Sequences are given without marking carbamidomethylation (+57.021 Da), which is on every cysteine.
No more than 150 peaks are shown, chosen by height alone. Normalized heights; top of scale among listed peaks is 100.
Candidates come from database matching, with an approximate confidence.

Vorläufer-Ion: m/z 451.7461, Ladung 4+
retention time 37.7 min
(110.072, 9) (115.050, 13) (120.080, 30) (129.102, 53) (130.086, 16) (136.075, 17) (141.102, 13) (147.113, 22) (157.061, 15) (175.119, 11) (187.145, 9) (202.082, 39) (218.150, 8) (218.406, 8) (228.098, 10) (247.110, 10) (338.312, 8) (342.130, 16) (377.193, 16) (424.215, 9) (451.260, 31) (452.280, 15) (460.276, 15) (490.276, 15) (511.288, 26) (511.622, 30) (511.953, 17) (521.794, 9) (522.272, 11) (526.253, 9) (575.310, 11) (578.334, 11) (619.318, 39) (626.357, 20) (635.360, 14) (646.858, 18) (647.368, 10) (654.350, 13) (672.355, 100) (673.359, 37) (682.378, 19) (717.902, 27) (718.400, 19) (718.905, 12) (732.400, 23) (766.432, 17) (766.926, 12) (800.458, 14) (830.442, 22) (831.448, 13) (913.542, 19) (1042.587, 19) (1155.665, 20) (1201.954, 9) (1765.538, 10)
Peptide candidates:
1. SNAPAAHLEIKPDELAK, probability 0.99
Formula: C79H130N22O26 | Error: +1.5 ppm | Intensity explained: 67% | Bonds covered: 14 of 16 | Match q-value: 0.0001 | From protein: SPATS2-like protein (Spats2l, Q5U2T3)
Peak identities:
110.072  H immonium
129.102  y1-H2O
130.086  y1-NH3
147.113  y1
202.082  b2
218.150  y2
342.130  int(PDE)
377.193  int(PAAH)
460.276  y4
490.276  int(PAAHL)
511.288  y14 3+
511.622  y14 3+ iso1
511.953  y14 3+ iso2
521.794  y9 2+
526.253  int(PDELA)
575.310  y5
578.334  y10 2+
619.318  int(PAAHLE)
646.858  y11 2+
654.350  y6-H2O
672.355  y6
673.359  y6 iso1
682.378  y12 2+
717.902  y13 2+
718.400  y13 2+ iso1
718.905  y13 2+ iso2
766.432  y14 2+
800.458  y7
913.542  y8
1042.587  y9
1155.665  y10

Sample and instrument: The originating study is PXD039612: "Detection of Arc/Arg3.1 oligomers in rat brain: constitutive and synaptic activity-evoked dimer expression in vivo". Species: Rattus norvegicus. Digestion of the proteins employed trypsin. The instrument was Orbitrap Exploris 480, and the fragmentation method was HCD.